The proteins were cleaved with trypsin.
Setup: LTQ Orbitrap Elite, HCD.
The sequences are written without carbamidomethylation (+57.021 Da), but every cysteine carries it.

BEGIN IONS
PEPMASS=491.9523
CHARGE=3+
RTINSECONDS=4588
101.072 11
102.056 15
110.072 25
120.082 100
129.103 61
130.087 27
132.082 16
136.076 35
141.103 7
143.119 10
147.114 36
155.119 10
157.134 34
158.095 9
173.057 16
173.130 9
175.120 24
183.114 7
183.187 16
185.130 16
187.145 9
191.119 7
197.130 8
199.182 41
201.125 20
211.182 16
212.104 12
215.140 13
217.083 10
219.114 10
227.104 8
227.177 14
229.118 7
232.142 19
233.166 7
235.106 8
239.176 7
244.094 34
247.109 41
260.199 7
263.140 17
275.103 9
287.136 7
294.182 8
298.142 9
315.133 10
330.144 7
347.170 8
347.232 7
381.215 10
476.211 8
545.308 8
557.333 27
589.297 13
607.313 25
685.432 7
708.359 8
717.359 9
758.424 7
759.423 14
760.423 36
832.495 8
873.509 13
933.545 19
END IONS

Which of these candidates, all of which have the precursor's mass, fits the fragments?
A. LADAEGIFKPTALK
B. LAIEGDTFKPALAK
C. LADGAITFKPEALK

C fits best.

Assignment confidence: near certain
Ion assignments: 120.08 imm. F; 129.10 y1-H2O; 147.11 y1; 244.09 int(ADG); 157.13 a2; 557.33 y5; 130.09 y1-NH3; 933.55 y8; 185.13 b2; 102.06 imm. E; 315.13 int(ADGA); 298.14 int(PEA); 832.50 y7; 260.20 y2; 685.43 y6